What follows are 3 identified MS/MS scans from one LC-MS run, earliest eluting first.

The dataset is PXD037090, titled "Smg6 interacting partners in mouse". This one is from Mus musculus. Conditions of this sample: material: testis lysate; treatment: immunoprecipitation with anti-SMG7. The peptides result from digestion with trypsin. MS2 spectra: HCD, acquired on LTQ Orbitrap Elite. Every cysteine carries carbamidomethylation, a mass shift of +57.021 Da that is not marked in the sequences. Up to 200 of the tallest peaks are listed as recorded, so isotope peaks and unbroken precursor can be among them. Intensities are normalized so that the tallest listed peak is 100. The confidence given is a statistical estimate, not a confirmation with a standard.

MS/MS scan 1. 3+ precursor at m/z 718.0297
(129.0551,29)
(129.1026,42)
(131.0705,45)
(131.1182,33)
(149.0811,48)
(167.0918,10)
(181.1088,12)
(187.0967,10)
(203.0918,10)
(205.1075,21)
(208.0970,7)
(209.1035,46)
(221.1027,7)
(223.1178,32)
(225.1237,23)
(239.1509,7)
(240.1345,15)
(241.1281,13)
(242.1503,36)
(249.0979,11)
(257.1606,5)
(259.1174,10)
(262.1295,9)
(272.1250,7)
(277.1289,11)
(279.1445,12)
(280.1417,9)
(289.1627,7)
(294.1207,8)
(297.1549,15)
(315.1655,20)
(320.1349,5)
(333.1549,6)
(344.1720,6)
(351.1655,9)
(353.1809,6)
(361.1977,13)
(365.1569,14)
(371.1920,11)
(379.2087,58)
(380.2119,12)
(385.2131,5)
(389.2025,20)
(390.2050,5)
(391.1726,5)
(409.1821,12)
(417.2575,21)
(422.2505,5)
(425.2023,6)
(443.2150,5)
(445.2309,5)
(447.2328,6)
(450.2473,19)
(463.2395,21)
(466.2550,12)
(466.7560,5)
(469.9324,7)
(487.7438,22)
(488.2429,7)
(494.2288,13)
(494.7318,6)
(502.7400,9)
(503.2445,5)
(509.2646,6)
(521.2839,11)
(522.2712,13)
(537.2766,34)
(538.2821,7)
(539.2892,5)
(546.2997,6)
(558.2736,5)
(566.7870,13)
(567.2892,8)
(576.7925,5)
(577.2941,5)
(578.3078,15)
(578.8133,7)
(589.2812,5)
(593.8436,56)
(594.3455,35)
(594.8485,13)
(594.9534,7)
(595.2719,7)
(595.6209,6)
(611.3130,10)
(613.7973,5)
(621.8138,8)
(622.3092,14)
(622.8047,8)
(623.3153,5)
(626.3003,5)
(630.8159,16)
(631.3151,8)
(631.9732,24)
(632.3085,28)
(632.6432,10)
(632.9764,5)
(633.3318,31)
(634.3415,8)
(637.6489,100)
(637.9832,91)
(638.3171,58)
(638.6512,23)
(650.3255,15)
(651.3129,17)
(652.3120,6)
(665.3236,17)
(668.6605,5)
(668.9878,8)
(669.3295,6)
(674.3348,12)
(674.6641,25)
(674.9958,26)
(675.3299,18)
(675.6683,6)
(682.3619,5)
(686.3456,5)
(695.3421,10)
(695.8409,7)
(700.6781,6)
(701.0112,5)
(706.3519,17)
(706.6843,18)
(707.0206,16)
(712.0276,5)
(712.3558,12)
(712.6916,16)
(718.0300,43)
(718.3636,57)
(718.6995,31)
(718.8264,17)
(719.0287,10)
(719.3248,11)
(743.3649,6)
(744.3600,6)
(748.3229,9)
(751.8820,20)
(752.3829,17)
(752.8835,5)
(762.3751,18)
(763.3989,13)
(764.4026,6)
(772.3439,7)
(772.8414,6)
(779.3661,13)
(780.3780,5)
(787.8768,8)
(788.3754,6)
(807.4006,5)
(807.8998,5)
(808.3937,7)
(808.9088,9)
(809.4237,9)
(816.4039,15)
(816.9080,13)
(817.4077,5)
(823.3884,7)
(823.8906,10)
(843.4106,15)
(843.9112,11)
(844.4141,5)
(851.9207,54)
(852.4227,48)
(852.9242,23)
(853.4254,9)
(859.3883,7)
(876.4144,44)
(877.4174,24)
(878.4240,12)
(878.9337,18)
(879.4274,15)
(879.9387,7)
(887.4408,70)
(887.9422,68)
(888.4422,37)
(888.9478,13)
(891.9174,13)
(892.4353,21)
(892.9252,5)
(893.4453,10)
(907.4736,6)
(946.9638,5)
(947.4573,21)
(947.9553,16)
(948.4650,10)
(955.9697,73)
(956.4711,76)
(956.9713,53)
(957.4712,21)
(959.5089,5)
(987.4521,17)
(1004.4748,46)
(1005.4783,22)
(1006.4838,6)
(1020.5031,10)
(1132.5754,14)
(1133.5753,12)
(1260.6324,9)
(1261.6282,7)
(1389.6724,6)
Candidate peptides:
  LQHAAELEQKQNESENRK 99%
Matched intensity: 60% | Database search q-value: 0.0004 | From protein: Inositol 1,4,5-trisphosphate-gated calcium channel ITPR2 (Itpr2, Q9Z329) | Taxon: Mus musculus
Identified fragments:
y3	417.2575
y4	546.2997
y5	633.3318
y6	762.3751
y7	876.4144
y8	1004.4748
y8++	502.7400
y9	1132.5754
y9++	566.7870
y10	1260.6324
y10++	630.8159
y11	1389.6724
y11++	695.3421
y12++	751.8820
y13++	816.4039
y14++	851.9207
y15++	887.4408
y16++	955.9697
y16+++	637.6489
b2	242.1503
b3	379.2087
b4	450.2473
b5	521.2839
b6	650.3255
b9	1020.5031
y1-H2O	129.1026
y6-H2O	744.3600
y7-NH3	859.3883
y8-NH3	987.4521
y8-NH3++	494.2288
y9-NH3++	558.2736
y10-H2O++	621.8138
y10-NH3++	622.3092
y12-NH3++	743.3649
y13-H2O++	807.4006
y14-NH3++	843.4106
y15-NH3++	878.9337
y16-H2O++	946.9638
y16-NH3++	947.4573
b2-NH3	225.1237
b3-H2O	361.1977
a4	422.2505
parent-H2O+++	712.0276
parent-NH3+++	712.3558
parent+++	718.0300
internal HA-CO	181.1088
internal HA	209.1035
internal QK	257.1606
internal AAE	272.1250
internal HAA	280.1417
internal LEQ-H2O	353.1809
internal LEQ	371.1920
internal HAAE	409.1821
internal AELE	443.2150
b3 isotope	380.2119
y8-NH3++ isotope	494.7318
y8++ isotope	503.2445
y9++ isotope	567.2892
y10++ isotope	631.3151
y16+++ isotope	637.9832
y16+++ 2nd isotope	638.3171
y16+++ 3rd isotope	638.6512
y11++ isotope	695.8409
parent-NH3+++ isotope	712.6916
parent+++ isotope	718.3636
parent+++ 2nd isotope	718.6995
parent+++ 3rd isotope	719.0287
y12++ isotope	752.3829
y12++ 2nd isotope	752.8835
y13-H2O++ isotope	807.8998
y13++ isotope	816.9080
y13++ 2nd isotope	817.4077
y14-NH3++ isotope	843.9112
y14-NH3++ 2nd isotope	844.4141
y14++ isotope	852.4227
y14++ 2nd isotope	852.9242
y14++ 3rd isotope	853.4254
y7 isotope	877.4174
y7 2nd isotope	878.4240
y15-NH3++ isotope	879.4274
y15++ isotope	887.9422
y15++ 2nd isotope	888.4422
y15++ 3rd isotope	888.9478
y16-NH3++ isotope	947.9553
y16-NH3++ 2nd isotope	948.4650
y16++ isotope	956.4711
y16++ 2nd isotope	956.9713
y16++ 3rd isotope	957.4712
y8 isotope	1005.4783
y8 2nd isotope	1006.4838
y9 isotope	1133.5753
y10 isotope	1261.6282

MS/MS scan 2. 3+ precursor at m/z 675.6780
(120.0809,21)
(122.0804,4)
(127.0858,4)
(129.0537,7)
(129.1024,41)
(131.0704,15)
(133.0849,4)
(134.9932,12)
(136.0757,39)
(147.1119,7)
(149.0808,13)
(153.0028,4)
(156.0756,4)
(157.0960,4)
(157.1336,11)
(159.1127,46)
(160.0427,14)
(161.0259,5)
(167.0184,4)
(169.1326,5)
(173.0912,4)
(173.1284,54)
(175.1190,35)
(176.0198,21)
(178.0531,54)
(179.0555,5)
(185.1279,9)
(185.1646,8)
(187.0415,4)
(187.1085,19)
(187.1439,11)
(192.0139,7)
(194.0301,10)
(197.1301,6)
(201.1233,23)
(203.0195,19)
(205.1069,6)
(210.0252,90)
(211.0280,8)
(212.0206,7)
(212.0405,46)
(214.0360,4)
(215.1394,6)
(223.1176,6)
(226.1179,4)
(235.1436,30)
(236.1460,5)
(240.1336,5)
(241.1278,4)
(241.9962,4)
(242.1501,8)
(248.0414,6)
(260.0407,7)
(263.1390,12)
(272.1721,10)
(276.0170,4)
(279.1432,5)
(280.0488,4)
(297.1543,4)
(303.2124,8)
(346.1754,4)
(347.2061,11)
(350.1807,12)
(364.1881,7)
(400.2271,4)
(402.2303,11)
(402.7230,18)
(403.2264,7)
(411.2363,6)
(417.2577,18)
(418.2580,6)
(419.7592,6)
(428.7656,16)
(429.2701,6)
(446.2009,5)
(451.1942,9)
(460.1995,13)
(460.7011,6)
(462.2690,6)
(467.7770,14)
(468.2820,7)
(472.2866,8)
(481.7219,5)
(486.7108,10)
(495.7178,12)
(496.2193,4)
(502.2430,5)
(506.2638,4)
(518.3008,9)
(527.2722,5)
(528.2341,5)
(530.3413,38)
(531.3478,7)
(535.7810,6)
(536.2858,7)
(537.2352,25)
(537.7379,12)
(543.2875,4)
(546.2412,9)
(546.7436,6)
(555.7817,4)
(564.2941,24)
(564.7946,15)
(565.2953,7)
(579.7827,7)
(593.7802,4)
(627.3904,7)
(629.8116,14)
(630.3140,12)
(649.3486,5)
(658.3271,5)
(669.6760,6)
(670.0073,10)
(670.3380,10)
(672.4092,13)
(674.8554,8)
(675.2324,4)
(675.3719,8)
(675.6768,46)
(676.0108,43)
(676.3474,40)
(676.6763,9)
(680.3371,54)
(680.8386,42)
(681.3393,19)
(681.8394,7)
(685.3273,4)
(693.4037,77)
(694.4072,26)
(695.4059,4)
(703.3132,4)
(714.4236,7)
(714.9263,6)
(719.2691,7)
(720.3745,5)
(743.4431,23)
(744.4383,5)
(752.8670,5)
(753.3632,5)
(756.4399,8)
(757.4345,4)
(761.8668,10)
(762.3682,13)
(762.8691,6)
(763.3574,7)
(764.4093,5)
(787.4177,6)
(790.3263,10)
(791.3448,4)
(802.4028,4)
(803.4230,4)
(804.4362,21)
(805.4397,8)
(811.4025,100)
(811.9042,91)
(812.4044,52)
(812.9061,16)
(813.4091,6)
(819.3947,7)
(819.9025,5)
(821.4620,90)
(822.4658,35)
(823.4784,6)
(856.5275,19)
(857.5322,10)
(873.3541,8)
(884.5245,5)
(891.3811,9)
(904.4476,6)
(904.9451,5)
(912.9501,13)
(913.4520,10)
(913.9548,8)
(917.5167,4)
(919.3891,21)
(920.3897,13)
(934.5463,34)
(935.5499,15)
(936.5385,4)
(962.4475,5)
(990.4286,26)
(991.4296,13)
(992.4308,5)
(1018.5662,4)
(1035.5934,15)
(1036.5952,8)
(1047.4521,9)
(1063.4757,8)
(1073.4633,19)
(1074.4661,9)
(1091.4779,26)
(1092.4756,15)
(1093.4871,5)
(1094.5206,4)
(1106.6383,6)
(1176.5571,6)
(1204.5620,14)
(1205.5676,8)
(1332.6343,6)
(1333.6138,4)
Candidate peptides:
  TVGRECSEATLQYLNKR 99%
Matched intensity: 46% | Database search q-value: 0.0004 | From protein: RIKEN cDNA 4930407I10 gene (4930407I10Rik, D3Z5T8) | Taxon: Mus musculus
Identified fragments:
y1	175.1190
y2	303.2124
y3	417.2577
y4	530.3413
y5	693.4037
y5++	347.2061
y6	821.4620
y6++	411.2363
y7	934.5463
y7++	467.7770
y8	1035.5934
y8++	518.3008
y9	1106.6383
y15++	912.9501
b2	201.1233
b5	543.2875
b6	703.3132
b8	919.3891
b8++	460.1995
b9	990.4286
b9++	495.7178
b10	1091.4779
b10++	546.2412
b11	1204.5620
b12	1332.6343
y3-NH3	400.2271
y6-NH3	804.4362
y6-NH3++	402.7230
y7-NH3	917.5167
y8-NH3	1018.5662
y15-NH3++	904.4476
b3-H2O	240.1336
b5-H2O++	263.1390
b8-H2O++	451.1942
b9-H2O++	486.7108
b10-H2O	1073.4633
b10-H2O++	537.2352
b11-H2O++	593.7802
a2	173.1284
a10	1063.4757
parent-H2O+++	669.6760
parent-NH3+++	670.0073
parent+++	675.6768
internal VG-CO	129.1024
internal VG	157.0960
internal AT	173.0912
internal TL-CO	187.1439
internal TL-H2O	197.1301
internal TL	215.1394
internal LQ	242.1501
internal TLQY	506.2638
imm(Y)	136.0757
y6-NH3++ isotope	403.2264
y3 isotope	418.2580
b8++ isotope	460.7011
y7++ isotope	468.2820
b9++ isotope	496.2193
y4 isotope	531.3478
b10-H2O++ isotope	537.7379
b10++ isotope	546.7436
parent-NH3+++ isotope	670.3380
parent+++ isotope	676.0108
parent+++ 2nd isotope	676.3474
parent+++ 3rd isotope	676.6763
y5 isotope	694.4072
y5 2nd isotope	695.4059
y6-NH3 isotope	805.4397
y6 isotope	822.4658
y15-NH3++ isotope	904.9451
y15++ isotope	913.4520
y15++ 2nd isotope	913.9548
b8 isotope	920.3897
y7 isotope	935.5499
b9 isotope	991.4296
b9 2nd isotope	992.4308
y8 isotope	1036.5952
b10-H2O isotope	1074.4661
b10 isotope	1092.4756
b10 2nd isotope	1093.4871
b11 isotope	1205.5676

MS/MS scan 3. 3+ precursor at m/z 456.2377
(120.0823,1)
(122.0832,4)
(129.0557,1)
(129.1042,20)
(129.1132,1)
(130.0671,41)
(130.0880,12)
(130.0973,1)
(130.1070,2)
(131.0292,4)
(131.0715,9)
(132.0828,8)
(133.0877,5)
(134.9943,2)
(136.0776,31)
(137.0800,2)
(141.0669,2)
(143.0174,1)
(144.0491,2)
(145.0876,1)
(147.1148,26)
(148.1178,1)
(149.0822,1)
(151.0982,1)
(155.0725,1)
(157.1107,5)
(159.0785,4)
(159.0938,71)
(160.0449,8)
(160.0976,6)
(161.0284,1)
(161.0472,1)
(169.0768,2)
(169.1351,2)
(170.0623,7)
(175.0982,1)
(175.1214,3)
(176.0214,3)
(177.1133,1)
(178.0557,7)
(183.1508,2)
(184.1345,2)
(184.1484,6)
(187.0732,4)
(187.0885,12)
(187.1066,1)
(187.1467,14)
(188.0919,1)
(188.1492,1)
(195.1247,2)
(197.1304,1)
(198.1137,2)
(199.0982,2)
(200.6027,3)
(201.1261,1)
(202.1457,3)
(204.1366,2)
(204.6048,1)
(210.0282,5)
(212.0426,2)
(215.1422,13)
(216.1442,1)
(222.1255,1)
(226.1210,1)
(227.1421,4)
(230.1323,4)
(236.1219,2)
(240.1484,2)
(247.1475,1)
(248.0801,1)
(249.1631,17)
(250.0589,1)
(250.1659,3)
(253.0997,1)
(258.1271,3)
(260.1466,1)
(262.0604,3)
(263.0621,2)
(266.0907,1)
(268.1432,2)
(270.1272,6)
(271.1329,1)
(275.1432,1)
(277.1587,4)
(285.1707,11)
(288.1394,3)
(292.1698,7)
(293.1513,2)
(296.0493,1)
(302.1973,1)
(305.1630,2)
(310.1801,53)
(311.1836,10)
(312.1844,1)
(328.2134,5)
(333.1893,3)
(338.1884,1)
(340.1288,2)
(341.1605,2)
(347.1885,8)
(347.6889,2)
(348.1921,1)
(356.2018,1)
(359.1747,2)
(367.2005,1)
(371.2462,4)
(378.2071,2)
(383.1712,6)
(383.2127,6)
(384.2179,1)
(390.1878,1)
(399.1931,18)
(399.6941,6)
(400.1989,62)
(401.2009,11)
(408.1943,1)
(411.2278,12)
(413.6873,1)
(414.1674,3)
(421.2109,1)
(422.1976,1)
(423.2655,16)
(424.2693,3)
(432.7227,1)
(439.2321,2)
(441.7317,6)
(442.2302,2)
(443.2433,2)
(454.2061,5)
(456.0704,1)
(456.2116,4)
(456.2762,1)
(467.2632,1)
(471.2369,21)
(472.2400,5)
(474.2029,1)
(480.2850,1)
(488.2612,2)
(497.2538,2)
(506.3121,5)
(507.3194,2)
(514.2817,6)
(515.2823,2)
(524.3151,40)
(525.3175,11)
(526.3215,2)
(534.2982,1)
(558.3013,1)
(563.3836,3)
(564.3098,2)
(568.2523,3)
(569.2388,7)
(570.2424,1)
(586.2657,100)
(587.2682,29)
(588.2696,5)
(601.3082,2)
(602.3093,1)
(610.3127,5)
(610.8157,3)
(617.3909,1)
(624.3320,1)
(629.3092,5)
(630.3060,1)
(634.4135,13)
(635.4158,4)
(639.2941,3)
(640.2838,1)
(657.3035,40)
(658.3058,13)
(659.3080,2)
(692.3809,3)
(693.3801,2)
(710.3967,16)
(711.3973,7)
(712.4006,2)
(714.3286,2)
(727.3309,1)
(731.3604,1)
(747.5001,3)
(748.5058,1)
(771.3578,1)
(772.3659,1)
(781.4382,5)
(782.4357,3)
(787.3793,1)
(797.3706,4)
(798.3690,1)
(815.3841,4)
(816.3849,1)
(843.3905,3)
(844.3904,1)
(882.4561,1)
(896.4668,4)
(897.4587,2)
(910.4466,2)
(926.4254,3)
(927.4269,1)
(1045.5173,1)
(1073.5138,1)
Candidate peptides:
  RQDADAWTLYK 90%
Matched intensity: 69% | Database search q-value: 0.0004 | From protein: Nonsense-mediated mRNA decay factor SMG5 (Smg5, Q6ZPY2) | Taxon: Mus musculus
Identified fragments:
y1	147.1148
y2	310.1801
y3	423.2655
y4	524.3151
y5	710.3967
y6	781.4382
y7	896.4668
b2	285.1707
b3	400.1989
b3++	200.6027
b4	471.2369
b4++	236.1219
b5	586.2657
b6	657.3035
b7	843.3905
b7++	422.1976
y1-H2O	129.1042
y1-NH3	130.0880
y2-H2O	292.1698
y2-NH3	293.1513
y5-H2O	692.3809
y5-NH3++	347.1885
b2-NH3	268.1432
b3-NH3	383.1712
b4-NH3	454.2061
b5-H2O	568.2523
b5-NH3	569.2388
b6-H2O	639.2941
b7-NH3++	413.6873
b8-H2O	926.4254
a1	129.1132
a4	443.2433
a6	629.3092
internal DA-CO	159.0785
internal DA	187.0732
internal TL-CO	187.1467
internal TL-H2O	197.1304
internal TL	215.1422
internal AW-CO	230.1323
internal LY-CO	249.1631
internal AW	258.1271
internal WT-H2O	270.1272
internal LY	277.1587
internal WT	288.1394
internal AWT	359.1747
internal TLY	378.2071
internal DAWT	474.2029
imm(Y)	136.0776
imm(W)	159.0938
imm(Y) isotope	137.0800
y1 isotope	148.1178
imm(W) isotope	160.0976
internal TL-CO isotope	188.1492
internal TL isotope	216.1442
internal LY-CO isotope	250.1659
internal WT-H2O isotope	271.1329
y2 isotope	311.1836
y2 2nd isotope	312.1844
y5-NH3++ isotope	347.6889
y5-NH3++ 2nd isotope	348.1921
b3 isotope	401.2009
y3 isotope	424.2693
b4 isotope	472.2400
y4 isotope	525.3175
y4 2nd isotope	526.3215
b5-NH3 isotope	570.2424
b5 isotope	587.2682
b5 2nd isotope	588.2696
b6 isotope	658.3058
b6 2nd isotope	659.3080
y5-H2O isotope	693.3801
y5 isotope	711.3973
y5 2nd isotope	712.4006
y6 isotope	782.4357
b7 isotope	844.3904
b8-H2O isotope	927.4269